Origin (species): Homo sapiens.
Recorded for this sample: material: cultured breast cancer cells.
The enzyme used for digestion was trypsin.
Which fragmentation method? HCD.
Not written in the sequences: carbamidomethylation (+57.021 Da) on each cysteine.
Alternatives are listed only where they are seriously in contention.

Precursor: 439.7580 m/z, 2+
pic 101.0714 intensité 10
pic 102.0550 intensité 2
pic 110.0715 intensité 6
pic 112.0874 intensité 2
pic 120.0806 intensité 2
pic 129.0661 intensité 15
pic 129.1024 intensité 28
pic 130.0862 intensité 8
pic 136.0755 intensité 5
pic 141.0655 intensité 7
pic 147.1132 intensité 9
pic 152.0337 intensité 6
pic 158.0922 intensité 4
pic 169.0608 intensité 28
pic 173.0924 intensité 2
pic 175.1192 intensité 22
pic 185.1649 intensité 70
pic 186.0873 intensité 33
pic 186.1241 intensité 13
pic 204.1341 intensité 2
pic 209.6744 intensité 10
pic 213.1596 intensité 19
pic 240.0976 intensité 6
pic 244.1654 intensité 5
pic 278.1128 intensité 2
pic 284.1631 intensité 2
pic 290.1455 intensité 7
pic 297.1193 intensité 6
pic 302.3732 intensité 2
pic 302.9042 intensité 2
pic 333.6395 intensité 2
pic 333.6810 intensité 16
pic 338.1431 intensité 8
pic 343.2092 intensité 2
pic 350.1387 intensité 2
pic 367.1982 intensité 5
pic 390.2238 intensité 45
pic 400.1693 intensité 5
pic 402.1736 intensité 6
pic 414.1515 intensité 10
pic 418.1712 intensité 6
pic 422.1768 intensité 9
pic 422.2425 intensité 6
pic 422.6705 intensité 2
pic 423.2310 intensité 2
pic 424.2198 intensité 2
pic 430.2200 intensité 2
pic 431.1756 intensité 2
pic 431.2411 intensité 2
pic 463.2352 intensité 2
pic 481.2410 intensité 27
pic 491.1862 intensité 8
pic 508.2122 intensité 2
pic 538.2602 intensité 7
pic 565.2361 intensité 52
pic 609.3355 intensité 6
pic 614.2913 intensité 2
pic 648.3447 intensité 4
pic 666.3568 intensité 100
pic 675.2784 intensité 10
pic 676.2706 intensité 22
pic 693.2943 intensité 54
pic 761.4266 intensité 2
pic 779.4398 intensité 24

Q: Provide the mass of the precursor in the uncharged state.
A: 877.501 Da, obtained as 2 × (m/z − 1.00728).

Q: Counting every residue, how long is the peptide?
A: Length: 9 residues.

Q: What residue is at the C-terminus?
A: K, lysine.

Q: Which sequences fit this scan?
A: VLGKGGYGK [secure, 99%]

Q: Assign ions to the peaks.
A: y1 147.1132, y2 204.1341, y3 367.1982, y4 424.2198, y5 481.2410, y6 609.3355, y7 666.3568, y7²⁺ 333.6810, y8 779.4398, y8²⁺ 390.2238, b2 213.1596, y1-H2O 129.1024, y1-NH3 130.0862, y2-H2O 186.1241, a2 185.1649, parent-NH3²⁺ 431.2411, internal GGY 278.1128, imm Y 136.0755

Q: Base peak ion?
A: m/z 666.3568 is identified as y7, representing the last 7 residues (GKGGYGK), charge 1+.

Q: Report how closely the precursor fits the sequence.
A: A theoretical m/z of 439.7584 puts the error at -0.8 ppm.